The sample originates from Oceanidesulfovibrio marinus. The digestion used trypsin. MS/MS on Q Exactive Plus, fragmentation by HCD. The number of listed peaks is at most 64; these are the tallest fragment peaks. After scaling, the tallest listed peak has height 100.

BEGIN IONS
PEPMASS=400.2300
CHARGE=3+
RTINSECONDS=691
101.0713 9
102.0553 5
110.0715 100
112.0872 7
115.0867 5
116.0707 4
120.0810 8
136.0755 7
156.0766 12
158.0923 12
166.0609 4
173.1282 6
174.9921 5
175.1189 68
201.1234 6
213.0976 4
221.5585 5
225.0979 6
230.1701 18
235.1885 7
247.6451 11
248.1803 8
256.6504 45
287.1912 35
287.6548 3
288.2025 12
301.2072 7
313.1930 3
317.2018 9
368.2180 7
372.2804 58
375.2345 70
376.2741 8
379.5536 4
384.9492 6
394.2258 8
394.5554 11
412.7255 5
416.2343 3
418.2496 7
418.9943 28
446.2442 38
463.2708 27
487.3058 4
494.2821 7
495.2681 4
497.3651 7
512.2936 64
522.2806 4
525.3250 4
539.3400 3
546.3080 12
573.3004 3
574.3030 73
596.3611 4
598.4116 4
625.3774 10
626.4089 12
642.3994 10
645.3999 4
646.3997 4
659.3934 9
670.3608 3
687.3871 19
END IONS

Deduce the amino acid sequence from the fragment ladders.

In neutral form, the 3+ precursor at m/z 400.2300 has a mass of 1197.668 Da.

y ions in order from the C-terminus, measured from water plus a proton (19.018):
y1 175.1189: +156.1011 = R
y2 288.2025: +113.0836 = L/I
y3 375.2345: +87.0320 = S
y4 512.2936: +137.0591 = H
y5 625.3774: +113.0838 = L/I
Final y -> MH+: 573.30 = an unresolved gap

The b ladder begins at 1.007 (a proton) and is read from the N-terminus:
b1 317.2018: +316.1945 = S with the terminal +229.16
b2 446.2442: +129.0424 = E
b3 574.3030: +128.0588 = Q
b4 687.3871: +113.0841 = L/I

Matched peptide: (tmt)-SEQIHSLR. Calculated mass: 1197.667 Da. The mass differences alone cannot distinguish L from I.

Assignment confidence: 0.99
Peaks accounted for:
H immonium	110.0715
b3+	574.3030
y3+	375.2345
y1+	175.1189
y4+	512.2936
y4++	256.6504
b2+	446.2442
b4+	687.3871
cleaved tag	230.1701
y1-NH3+	158.0923
y2+	288.2025
a3+	546.3080
parent-NH3+++	394.5554
y4-H2O++	247.6451
y5+	625.3774
a4+	659.3934
Q immonium	101.0713
b1+	317.2018
parent-H2O+++	394.2258
y6-H2O++	368.2180
R-NH3 immonium	112.0872
a2+	418.2496
y4-H2O+	494.2821
internal SL	201.1234
internal HS	225.0979
internal SL-CO	173.1282
E immonium	102.0553
b5++	412.7255
y4-NH3+	495.2681
b4-NH3+	670.3608
y5++	313.1930